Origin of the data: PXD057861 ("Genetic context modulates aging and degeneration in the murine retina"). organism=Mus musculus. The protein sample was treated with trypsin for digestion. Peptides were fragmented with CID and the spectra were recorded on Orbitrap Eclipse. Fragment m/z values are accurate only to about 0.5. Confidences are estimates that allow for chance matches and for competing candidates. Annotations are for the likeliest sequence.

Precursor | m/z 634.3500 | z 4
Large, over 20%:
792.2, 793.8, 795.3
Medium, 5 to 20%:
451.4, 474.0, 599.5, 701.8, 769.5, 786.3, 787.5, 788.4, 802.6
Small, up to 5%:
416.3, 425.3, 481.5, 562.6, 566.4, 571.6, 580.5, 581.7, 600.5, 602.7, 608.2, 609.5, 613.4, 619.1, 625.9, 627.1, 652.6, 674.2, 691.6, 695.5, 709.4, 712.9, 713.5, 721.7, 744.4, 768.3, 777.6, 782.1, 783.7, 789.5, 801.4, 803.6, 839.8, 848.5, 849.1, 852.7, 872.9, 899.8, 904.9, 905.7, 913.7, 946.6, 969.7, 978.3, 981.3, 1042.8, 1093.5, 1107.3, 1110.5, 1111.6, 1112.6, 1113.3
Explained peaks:
451.4 → y1
474.0 → b5++
580.5 → y2
581.7 → y2 M+1
709.4 → y3
795.3 → y12++
852.7 → y13++
1042.8 → b16++
Matches:
  (+304.21)-IRQEDGQGPRPSSIEEK(+304.21): confident, 99%
Mods: a TMTpro tag on the N-terminus and a TMTpro tag on K17
Monoisotopic mass: 2533.3746 Da
Mass error: -1.4 ppm
Explained intensity: 18%
Precursor neutral mass: 2533.371 Da